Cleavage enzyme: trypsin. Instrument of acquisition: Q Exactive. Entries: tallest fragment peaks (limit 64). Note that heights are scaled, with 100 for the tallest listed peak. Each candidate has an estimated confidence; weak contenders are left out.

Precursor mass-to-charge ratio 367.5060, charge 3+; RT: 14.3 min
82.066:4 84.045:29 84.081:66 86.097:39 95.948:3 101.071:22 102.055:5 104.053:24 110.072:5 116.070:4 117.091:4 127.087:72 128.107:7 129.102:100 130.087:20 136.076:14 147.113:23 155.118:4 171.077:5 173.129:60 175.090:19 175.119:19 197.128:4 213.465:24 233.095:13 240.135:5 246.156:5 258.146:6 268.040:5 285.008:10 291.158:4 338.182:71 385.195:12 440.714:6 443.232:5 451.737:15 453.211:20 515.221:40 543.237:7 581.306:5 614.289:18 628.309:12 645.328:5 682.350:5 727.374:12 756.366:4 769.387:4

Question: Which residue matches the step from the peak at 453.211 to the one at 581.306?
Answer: The residue mass of lysine (K) is 128.095, which matches the gap of 128.095.

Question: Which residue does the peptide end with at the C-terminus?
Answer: Arginine (R).

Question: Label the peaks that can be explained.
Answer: y1 175.119 | y2 338.182 | y3 453.211 | y4 581.306 | y4^2 291.158 | y5 682.350 | y6 769.387 | y6^2 385.195 | y7-18^2 440.714 | a2 175.090 | immonium E-18 84.045 | immonium K-17 84.081 | immonium E 102.055 | immonium M 104.053 | immonium Y 136.076

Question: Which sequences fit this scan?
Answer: AMESTKDYR
Confidence: 99%

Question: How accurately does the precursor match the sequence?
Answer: The calculated m/z comes out at 367.5062, for an error of -0.6 ppm.

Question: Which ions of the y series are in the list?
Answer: y1, y2, y3, y4, y5 and y6.

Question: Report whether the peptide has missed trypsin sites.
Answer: Missed after K6; count 1.

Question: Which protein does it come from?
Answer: Golgi apparatus protein 1 (DPMN_176570, A0A9D4EBJ9), residues 952 to 960 (not unique: other genes encoding it, 1).